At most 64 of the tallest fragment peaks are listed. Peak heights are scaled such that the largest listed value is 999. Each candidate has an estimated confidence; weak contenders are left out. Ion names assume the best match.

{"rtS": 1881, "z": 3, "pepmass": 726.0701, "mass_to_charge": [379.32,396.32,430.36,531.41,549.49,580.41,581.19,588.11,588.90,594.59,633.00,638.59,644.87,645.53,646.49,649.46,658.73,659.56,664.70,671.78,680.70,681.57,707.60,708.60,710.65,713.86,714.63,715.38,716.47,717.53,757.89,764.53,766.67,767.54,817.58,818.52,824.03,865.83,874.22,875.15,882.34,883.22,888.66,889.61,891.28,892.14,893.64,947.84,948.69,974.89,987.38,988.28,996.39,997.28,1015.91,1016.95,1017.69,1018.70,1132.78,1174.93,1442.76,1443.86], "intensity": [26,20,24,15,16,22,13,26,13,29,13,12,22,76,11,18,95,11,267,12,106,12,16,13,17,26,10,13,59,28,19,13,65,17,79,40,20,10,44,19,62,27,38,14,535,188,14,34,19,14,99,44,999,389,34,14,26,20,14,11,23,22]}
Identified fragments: 430.36 = y4, 645.53 = y6 +NT, 716.47 = y7 +A, 817.58 = y8 +T, 888.66 = y9 +A, 1017.69 = y10 +E, 1442.76 = y14, 891.28 = y17^2 +PLK, 594.59 = y17^3, 947.84 = y18^2 +L, 996.39 = y19^2 +P, 580.41 = b11^2, 680.70 = b13^2 +EA, 766.67 = b15^2 +TA, 874.22 = b17^2 +NT, 1015.91 = b20^2 +PSV, 987.38 = y19-H2O^2, 658.73 = y19-H2O^3, 379.32 = b4-NH3, 664.70 = y19^3 or y13-H2O^2, 646.49 = y6+i, 818.52 = y8+i, 889.61 = y9+i, 1018.70 = y10+i
Suggested sequence: GKPLPLKPNVDEATANTPSVK
Match confidence: 0.99
Formula: C96H162N26O31
Share of listed intensity explained: 69%
Bond coverage: 11 of 20
Stretches of unproven order: G1-K2, P5-K7, P8-D11, N16-T17, P18-V20

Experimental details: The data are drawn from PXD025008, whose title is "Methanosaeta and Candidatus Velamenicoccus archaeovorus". Proteolysis was carried out with trypsin. MS instrument: LTQ Orbitrap Velos | fragmentation: CID. Fragment tolerance: 0.5 m/z.